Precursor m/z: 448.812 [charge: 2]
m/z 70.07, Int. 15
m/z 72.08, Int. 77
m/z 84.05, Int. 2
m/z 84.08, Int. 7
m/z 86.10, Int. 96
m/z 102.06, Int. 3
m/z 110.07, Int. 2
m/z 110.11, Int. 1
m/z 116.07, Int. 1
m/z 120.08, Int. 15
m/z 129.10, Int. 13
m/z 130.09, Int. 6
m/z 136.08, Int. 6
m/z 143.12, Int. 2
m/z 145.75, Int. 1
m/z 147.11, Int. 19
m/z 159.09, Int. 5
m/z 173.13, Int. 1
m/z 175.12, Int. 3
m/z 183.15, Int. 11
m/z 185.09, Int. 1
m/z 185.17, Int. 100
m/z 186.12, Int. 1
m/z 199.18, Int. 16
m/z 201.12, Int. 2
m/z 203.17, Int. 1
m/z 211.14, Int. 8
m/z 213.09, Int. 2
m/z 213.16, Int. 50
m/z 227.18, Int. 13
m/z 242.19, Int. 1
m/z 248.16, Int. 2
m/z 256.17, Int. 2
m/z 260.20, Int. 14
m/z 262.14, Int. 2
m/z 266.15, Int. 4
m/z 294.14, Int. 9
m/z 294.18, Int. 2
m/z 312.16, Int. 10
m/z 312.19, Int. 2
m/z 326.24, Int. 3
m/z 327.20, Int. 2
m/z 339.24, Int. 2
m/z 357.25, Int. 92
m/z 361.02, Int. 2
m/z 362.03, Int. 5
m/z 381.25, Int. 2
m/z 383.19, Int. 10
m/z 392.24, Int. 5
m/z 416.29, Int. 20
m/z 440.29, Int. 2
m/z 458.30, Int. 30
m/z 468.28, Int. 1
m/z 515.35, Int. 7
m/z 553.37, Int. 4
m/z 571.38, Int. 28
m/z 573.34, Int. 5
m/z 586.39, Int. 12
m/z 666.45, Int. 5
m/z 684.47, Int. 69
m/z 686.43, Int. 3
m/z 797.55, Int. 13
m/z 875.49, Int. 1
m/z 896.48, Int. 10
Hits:
- VLILTPLK, secure
Mods: none
Formula: C44H81N9O10
Calculated mass: 895.6106 Da
Matched intensity: 80%
Bond coverage: 7 of 7
Taxon: Sordaria macrospora
Observed mass: 895.609 Da
Assigned peaks:
147.11: y1
260.20: y2
357.25: y3
458.30: y4
571.38: y5
684.47: y6
797.55: y7
213.16: b2
129.10: y1-H2O
130.09: y1-NH3
242.19: y2-H2O
339.24: y3-H2O
440.29: y4-H2O
553.37: y5-H2O
666.45: y6-H2O
185.17: a2
183.15: int PL-CO
199.18: int LI-CO
211.14: int PL
227.18: int LI
312.19: int LTP
70.07: P immonium
72.08: V immonium
84.08: K-NH3 immonium
86.10: L/I immonium

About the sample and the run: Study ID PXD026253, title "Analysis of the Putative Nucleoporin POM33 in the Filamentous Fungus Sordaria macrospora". The sample was prepared from Sordaria macrospora. The study asks which proteins interact with the putative nucleoporin POM33 in Sordaria macrospora, and whether it anchors the STRIPAK complex. TagRFP-T pulldowns from a POM33-TagRFP-T complemented deletion strain were compared with a free TagRFP-T control strain, with three biological replicates in two independent experiments, followed by label-free quantification. Mycelium grown 3 d in liquid BMM; anti-TagRFP-T immunoprecipitation on Protein G Dynabeads; SDS-PAGE, lanes cut into 4 pieces, tryptic in-gel digestion, C18 StageTips; nanoLC C18 94 min gradient, Q Exactive HF, top10 HCD DDA; MaxQuant LFQ. Experimental condition: material: mycelium; medium: biomalt maize medium (BMM), liquid; time: 3 days growth; extract: anti-TagRFP-T pulldown, in-gel tryptic digest. Enzymatic digestion was performed using trypsin. Spectrometer: Q Exactive HF. Note that fragments of known charge are reported as if singly charged.